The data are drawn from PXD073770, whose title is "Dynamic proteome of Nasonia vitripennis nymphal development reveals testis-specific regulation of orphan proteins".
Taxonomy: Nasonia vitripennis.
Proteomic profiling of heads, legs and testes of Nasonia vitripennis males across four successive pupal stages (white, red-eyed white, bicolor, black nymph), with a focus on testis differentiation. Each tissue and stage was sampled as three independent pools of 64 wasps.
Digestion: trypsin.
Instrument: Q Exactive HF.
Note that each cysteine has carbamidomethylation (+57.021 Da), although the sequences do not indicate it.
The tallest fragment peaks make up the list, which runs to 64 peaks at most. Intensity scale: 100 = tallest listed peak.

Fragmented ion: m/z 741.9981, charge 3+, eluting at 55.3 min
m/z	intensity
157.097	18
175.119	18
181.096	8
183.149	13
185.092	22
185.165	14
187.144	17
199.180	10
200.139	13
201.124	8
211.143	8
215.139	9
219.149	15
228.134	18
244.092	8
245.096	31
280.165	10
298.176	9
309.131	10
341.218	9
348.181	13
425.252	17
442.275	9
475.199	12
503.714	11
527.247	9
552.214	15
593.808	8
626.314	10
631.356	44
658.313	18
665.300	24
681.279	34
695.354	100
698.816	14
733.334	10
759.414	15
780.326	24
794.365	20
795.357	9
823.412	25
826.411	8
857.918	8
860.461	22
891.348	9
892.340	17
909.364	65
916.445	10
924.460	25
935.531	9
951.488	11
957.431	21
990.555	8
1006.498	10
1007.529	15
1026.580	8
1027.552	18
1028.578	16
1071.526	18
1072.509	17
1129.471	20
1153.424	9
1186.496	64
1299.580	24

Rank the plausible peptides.
NGHNEIDEPM(ox)FTQPLM(ox)YR - 0.99

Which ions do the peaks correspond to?
175.119 = y1 | 309.131 = b3 | 348.181 = y5(2+) | 503.714 = b9(2+) | 552.214 = b5 | 626.314 = y10-CH4SO(2+) | 631.356 = y5-CH4SO | 658.313 = y10(2+) | 665.300 = b6 | 695.354 = y5 | 759.414 = y6-CH4SO | 780.326 = b7 | 823.412 = y6 | 860.461 = y7-CH4SO | 892.340 = b8-NH3 | 909.364 = b8 | 924.460 = y7 | 1007.529 = y8-CH4SO | 1071.526 = y8

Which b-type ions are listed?
b3, b5, b6, b7, b8 and b9.

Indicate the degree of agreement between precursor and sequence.
Referenced to the computed m/z of 741.9981, the error is 0.0 ppm.

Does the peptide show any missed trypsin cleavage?
No missed cleavages.